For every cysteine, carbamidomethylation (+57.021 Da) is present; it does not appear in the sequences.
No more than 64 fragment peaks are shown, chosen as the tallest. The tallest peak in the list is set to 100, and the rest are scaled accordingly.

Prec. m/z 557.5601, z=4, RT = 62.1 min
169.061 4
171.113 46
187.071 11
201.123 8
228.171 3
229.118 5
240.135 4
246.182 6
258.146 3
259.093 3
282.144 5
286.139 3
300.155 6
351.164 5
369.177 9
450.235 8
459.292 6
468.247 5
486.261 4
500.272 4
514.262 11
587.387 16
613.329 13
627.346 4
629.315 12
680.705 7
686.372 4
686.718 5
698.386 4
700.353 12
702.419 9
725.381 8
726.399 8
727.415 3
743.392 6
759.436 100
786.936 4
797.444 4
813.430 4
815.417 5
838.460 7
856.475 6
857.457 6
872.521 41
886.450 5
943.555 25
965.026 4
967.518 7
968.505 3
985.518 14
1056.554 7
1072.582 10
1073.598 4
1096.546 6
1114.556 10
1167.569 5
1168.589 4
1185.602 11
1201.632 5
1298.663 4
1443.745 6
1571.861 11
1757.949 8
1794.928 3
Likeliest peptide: AVEGLSVKELEEAIGDKNVVK (secure, 99%)
Theoretical neutral mass: 2226.2107 Da; Error: +0.3 ppm; Matched intensity: 58%
Marked peaks:
  246.18 y2
  459.29 y4
  587.39 y5
  702.42 y6
  759.44 y7
  872.52 y8
  943.56 y9
  1072.58 y10
  1201.63 y11
  1571.86 y14
  1757.95 y16
  686.37 y19(3+)
  171.11 b2
  300.16 b3
  228.17 y2-H2O
  282.14 b3-H2O
  169.06 int EG-H2O
  187.07 int EG
  201.12 int LS
  229.12 int VE
  240.14 int KE-H2O
  258.15 int KE
  259.09 int EE
  286.14 int VEG
  500.27 int KELE

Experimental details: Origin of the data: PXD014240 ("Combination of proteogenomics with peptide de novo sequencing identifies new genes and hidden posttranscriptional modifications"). The biological material was derived from Sordaria macrospora. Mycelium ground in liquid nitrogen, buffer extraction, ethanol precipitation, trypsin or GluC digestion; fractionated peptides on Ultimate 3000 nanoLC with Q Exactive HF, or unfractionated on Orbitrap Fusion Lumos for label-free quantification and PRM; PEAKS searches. Sample conditions: strain: R19027 (wild type); genotype: wild type; genome: PRJNA391581; material: mycelium; time: 7 days; medium: BMM liquid medium; method: trypsin digestion, pH 8. Proteins were proteolysed with trypsin.